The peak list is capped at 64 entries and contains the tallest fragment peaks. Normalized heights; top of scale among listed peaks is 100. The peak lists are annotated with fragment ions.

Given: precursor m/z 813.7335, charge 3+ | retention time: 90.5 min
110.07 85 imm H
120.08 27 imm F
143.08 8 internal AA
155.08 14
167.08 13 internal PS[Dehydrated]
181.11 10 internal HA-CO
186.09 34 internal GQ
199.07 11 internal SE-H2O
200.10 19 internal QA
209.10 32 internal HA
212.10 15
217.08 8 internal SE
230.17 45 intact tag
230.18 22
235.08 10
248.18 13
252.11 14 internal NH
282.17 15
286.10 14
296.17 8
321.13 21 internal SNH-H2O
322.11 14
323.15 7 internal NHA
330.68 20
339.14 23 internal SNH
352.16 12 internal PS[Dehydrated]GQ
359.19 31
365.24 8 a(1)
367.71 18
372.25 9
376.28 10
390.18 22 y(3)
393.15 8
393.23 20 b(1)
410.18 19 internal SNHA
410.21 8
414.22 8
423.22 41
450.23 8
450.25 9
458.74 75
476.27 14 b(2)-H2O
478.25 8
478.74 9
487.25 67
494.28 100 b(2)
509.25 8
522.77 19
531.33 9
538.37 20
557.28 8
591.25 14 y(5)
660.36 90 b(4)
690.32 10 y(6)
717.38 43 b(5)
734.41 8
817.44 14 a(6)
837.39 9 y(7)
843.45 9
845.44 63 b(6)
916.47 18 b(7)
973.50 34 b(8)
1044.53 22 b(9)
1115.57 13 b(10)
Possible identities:
1) [TMT6plex]-YTPS[Dehydrated]GQAGAAASESLFVSNHAY | highly likely
Molecular formula: C106[13C]4H160N27[15N]O35
Precursor mass error: +3.3 ppm
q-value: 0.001
From protein: Fructose-bisphosphate aldolase A (ALDOA, P04075)
Observed mass: 2438.179 Da
Stretches of unproven order: P3-S4, A11-L15, S18-N19, H20-Y22

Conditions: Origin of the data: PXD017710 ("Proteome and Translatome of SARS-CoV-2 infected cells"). The sample was sourced from Homo sapiens. Sample conditions: run type: fraction series; material: cells; fraction: 8. Proteins were subjected to digestion with trypsin. Which instrument and fragmentation? Q Exactive HF and HCD.